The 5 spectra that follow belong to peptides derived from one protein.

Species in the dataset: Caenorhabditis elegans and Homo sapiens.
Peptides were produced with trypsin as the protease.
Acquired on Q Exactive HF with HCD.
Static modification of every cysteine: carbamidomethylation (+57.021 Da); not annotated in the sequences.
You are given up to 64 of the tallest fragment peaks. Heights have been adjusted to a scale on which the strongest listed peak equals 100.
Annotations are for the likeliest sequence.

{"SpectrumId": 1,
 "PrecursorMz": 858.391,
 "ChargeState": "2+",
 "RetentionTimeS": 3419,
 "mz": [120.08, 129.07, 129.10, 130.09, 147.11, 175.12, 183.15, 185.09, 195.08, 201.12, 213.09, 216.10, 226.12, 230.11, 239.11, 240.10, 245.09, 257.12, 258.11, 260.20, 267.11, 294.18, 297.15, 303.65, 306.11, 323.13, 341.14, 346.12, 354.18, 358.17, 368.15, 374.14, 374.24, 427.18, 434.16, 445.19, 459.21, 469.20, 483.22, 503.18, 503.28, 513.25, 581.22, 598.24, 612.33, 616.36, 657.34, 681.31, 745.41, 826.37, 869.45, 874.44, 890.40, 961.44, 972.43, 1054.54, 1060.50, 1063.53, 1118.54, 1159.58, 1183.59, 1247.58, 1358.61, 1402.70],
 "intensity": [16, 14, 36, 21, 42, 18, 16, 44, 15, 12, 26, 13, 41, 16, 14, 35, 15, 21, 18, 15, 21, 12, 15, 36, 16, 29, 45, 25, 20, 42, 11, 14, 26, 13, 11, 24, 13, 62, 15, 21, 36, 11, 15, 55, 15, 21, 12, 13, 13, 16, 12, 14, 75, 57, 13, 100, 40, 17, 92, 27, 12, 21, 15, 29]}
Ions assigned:
y9-CH4SO 1054.54
y9 1118.54
b4 469.20
b5 598.24
b3 341.14
a2 185.09
y1 147.11
y4 503.28
y1-H2O 129.10
b3-H2O 323.13
b2 213.09
y3 374.24
y1-NH3 130.09
y10 1247.58
int EPM(+15.99)E 503.18
y5 616.36
int PQQ 354.18
y2 260.20
int PQQE 483.22
b5-NH3 581.22
y11-NH3 1358.61
b2-H2O 195.08
int EPM(+15.99) 374.14
y7 874.44
y6 745.41
y10-CH4SO 1183.59
Possible peptides: {"DPQQEPM(+15.99)EEIENLK": 0.99}

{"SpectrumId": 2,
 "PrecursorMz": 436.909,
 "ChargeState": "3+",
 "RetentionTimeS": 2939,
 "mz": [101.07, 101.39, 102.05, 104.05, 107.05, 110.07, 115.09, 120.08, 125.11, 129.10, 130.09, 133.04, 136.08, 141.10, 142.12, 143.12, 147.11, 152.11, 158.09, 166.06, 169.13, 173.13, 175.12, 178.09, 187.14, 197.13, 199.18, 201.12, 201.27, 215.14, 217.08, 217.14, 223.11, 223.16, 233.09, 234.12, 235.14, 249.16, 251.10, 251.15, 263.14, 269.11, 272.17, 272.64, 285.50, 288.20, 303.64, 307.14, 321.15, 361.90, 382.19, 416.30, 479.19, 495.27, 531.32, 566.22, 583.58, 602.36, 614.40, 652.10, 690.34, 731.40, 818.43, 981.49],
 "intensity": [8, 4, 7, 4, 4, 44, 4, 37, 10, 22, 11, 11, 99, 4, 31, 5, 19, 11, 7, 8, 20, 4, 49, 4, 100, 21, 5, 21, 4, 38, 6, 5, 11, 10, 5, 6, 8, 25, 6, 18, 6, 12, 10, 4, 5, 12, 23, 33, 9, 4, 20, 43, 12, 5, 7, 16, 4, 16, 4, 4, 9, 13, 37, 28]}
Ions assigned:
a2 187.14
imm. Y 136.08
y3 416.30
b2 215.14
y7 818.43
y8 981.49
y1-H2O 129.10
b2-H2O 197.13
y1 147.11
y5 602.36
y6 731.40
int YS-CO 223.11
y1-NH3 130.09
y4 531.32
imm. E 102.05
int SE 217.08
int YS 251.10
int YS-H2O 233.09
Possible peptides: {"LTIYSEADLRK": 0.99}

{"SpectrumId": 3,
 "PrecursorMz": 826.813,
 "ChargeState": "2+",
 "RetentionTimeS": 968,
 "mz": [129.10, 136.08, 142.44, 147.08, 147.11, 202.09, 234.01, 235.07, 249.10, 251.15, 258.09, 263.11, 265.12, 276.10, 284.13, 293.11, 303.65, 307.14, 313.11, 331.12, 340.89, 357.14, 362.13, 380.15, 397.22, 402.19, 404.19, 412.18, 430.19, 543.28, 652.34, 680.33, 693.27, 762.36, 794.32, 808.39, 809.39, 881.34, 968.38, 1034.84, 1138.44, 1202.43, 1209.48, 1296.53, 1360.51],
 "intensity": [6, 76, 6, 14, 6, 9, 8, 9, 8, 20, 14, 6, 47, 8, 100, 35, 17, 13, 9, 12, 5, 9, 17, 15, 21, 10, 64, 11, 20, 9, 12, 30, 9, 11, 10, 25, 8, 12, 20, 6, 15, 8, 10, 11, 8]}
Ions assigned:
imm. Y 136.08
y3 404.19
a2 265.12
b2 293.11
y8 968.38
b3-H2O 362.13
b3 380.15
y10-CH4SO 1138.44
int PC 258.09
y2 307.14
y7 881.34
y11-CH4SO 1209.48
y6 794.32
y5 693.27
int SM(+15.99) 235.07
y12 1360.51
y10 1202.43
y1-H2O 129.10
y1 147.11
Possible peptides: {"YESASM(+15.99)SSTCEPCK": 0.99}

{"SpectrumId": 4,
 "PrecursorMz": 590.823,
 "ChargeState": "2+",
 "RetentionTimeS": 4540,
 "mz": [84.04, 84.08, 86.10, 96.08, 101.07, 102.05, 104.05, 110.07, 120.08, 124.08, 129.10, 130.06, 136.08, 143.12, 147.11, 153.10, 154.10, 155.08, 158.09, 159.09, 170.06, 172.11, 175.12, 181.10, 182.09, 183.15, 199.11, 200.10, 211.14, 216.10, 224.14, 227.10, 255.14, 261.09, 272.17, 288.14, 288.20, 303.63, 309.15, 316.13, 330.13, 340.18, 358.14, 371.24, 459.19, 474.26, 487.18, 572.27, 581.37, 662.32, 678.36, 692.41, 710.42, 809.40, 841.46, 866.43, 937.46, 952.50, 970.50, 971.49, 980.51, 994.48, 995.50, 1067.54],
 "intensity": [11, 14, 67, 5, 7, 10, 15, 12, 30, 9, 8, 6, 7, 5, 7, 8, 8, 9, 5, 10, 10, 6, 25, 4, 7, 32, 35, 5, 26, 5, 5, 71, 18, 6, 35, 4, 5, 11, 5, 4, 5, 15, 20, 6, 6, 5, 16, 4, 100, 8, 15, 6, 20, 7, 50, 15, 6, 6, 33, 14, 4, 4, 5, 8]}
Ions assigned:
y5 581.37
int PE 227.10
imm. L/I 86.10
y7 841.46
int PE-CO 199.11
y2 272.17
y8 970.50
a2 183.15
b2 211.14
y1 175.12
int PEM 358.14
y6 710.42
y2-NH3 255.14
int PEME 487.18
imm. M 104.05
b3 340.18
imm. E-H2O 84.04
imm. E 102.05
y9 1067.54
int EM 261.09
y8-H2O 952.50
y3 371.24
y6-H2O 692.41
y1-NH3 158.09
Possible peptides: {"LPEMEPLVPR": 0.99}

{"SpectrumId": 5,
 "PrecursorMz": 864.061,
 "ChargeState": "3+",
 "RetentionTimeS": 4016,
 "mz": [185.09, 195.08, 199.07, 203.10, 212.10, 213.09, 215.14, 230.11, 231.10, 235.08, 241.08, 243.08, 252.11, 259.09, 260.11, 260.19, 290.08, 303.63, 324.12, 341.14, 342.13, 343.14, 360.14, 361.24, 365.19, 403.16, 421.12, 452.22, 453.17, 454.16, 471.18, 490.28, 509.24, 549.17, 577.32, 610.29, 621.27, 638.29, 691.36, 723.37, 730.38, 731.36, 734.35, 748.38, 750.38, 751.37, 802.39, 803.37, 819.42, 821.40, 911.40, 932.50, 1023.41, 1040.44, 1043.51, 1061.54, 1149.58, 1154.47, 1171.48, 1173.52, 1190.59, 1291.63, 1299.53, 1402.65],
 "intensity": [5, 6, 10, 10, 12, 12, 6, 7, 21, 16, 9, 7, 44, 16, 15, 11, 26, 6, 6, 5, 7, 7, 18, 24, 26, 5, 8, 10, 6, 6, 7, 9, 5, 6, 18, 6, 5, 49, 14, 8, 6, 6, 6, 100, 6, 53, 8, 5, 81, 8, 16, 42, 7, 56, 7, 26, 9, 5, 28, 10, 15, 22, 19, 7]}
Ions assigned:
y7 748.38
y8 819.42
b9 1040.44
b7 751.37
b6 638.29
b2 252.11
y9 932.50
b10 1171.48
y10 1061.54
int CE 290.08
b3 365.19
y3 361.24
y12 1291.63
int TE 231.10
b11 1299.53
y5 577.32
int TEE 360.14
int EE 259.09
b8 911.40
b2-NH3 235.08
int MQ 260.11
y11 1190.59
y6 691.36
int TE-H2O 213.09
int QT-H2O 212.10
y2 260.19
b4 452.22
int TE-CO 203.10
int EE-H2O 241.08
y4 490.28
y8-NH3 802.39
int CEM 421.12
int TEE-H2O 342.13
b9-NH3 1023.41
int QT 230.11
y13-NH3 1402.65
y7-H2O 730.38
int TL 215.14
y7-NH3 731.36
b7-NH3 734.35
b6-NH3 621.27
b5 509.24
int EIC 403.16
Possible peptides: {"NHLSGEICEMQTEELAGNSETLK": 0.99}

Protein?
Pericentriolar material 1 protein (PCM1, Q15154, Homo sapiens).